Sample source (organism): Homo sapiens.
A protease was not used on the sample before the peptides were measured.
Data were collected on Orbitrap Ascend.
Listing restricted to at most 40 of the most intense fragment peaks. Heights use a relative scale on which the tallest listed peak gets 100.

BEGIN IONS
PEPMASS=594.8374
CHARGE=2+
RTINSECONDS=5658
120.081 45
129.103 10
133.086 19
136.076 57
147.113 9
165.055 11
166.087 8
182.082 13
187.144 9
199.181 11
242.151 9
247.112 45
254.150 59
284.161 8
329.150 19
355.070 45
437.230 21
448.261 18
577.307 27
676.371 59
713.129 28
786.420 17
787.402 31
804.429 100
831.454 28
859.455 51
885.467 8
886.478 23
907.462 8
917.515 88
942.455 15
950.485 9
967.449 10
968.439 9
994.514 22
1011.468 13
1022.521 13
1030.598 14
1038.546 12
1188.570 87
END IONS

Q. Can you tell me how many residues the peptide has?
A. Its length is 11 residues.

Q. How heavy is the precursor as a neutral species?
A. Take the m/z, subtract 1.00728, multiply what remains by 2, and you get 1187.660 Da.

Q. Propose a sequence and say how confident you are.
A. GTLLQVEGMLK
Est. probability: 99%
Other candidates: none close

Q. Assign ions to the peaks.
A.
* 129.10 = y1-H2O+
* 147.11 = y1+
* 254.15 = b3-H2O+
* 448.26 = y4+
* 577.31 = y5+
* 676.37 = y6+
* 786.42 = y7-H2O+
* 787.40 = y7-NH3+
* 804.43 = y7+
* 917.52 = y8+
* 1030.60 = y9+

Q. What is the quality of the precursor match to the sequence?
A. The calculated m/z comes out at 594.8365, for an error of +1.6 ppm.